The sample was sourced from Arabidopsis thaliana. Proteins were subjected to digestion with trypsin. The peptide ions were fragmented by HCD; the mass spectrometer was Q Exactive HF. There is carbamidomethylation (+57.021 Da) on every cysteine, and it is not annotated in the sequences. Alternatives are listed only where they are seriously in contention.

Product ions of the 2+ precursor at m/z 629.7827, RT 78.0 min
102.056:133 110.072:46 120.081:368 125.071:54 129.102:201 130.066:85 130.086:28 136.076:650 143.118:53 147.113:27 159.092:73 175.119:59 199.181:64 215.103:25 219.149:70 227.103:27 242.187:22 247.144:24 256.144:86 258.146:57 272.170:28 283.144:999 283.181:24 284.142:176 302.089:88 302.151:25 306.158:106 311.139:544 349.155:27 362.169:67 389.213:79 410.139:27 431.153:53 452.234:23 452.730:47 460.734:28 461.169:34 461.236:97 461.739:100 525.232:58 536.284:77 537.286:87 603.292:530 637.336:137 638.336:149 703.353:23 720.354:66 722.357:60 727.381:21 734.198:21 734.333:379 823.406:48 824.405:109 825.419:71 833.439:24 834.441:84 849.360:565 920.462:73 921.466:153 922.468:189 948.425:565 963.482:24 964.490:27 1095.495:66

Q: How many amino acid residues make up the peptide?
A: The peptide is 10 residues long.

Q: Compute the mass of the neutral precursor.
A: With 1.00728 as the proton mass, (m/z − 1.00728) × 2 = 1257.551 Da.

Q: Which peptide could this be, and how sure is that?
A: {"YFVDMPAEMR": "99%"}

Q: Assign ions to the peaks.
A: y1+ (175.119), y2+ (306.158), y5+ (603.292), y5++ (302.151), y6+ (734.333), y7+ (849.360), y8+ (948.425), y9+ (1095.495), b2+ (311.139), b4+ (525.232), a2+ (283.144), VD internal (215.103), FV-CO internal (219.149), FV internal (247.144), FVD internal (362.169), E immonium (102.056), F immonium (120.081), Y immonium (136.076)

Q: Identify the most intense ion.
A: The peak at m/z 283.144 comes from a2+, that is, the first 2 residues (YF), charge 1+, minus CO.

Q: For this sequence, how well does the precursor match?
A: A theoretical m/z of 629.7834 puts the error at -1.1 ppm.

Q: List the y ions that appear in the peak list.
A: y1, y2, y5, y6, y7, y8 and y9.

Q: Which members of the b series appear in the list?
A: b2 and b4.